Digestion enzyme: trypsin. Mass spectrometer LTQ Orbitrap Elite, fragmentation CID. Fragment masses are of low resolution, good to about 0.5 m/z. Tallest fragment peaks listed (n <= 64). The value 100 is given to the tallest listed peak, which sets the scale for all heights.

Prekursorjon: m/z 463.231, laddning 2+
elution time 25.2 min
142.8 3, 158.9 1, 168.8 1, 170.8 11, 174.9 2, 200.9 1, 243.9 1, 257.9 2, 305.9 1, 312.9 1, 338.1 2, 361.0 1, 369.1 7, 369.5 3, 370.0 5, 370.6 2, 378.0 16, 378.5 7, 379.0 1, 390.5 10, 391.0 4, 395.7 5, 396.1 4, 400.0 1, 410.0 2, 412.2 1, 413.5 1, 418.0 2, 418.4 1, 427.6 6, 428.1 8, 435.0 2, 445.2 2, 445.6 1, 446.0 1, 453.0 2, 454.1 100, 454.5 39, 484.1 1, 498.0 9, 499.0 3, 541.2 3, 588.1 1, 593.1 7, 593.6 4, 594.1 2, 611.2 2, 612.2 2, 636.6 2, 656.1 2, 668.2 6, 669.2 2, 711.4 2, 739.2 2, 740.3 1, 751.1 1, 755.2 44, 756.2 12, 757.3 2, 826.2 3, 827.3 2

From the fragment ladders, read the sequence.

The precursor ion at m/z 463.231 carries charge 2+, so its neutral mass is 924.447 Da.

We read the y series from the C-terminus, starting from water plus a proton (19.018):
y1 174.9: +155.9 = R
y3 498.0: +323.1 = a gap that fits C(+57.02) + Y, or H + W (order open)
y4 611.2: +113.2 = L/I
y5 668.2: +57.0 = G
y6 755.2: +87.0 = S
y7 826.2: +71.0 = A
Whole peptide (MH+) minus the last y ion: 99.3 = V

b ions read from the N-terminal end; the starting point is a proton (1.007):
b2 170.8: +169.8 = a gap that fits A + V, or G + L/I (order open)
b3 257.9: +87.1 = S
b5 428.1: +170.2 = a gap that fits A + V, or G + L/I (order open)
Whole peptide (MH+, less water) minus the last b ion: 479.3 = a gap of unknown composition

These singly charged ions give only part of the sequence: VASGL[323.1]R. Read L as L or I.

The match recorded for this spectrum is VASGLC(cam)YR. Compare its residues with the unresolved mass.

323.1 = C(cam)Y (calculated 323.094)
Whole peptide: calculated 924.449 Da, measured 924.447.

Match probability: 99%
Ion assignments: 174.9 -> y1 +R | 498.0 -> y3 +C(cam)Y | 611.2 -> y4 +L | 668.2 -> y5 +G | 755.2 -> y6 +S | 378.0 -> y6(2+) | 826.2 -> y7 +A | 170.8 -> b2 +VA | 257.9 -> b3 +S | 428.1 -> b5 +GL | 593.1 -> y4-H2O | 369.1 -> y6-H2O(2+) | 454.1 -> p-H2O(2+) | 499.0 -> y3 isotope | 669.2 -> y5 isotope | 756.2 -> y6 isotope | 827.3 -> y7 isotope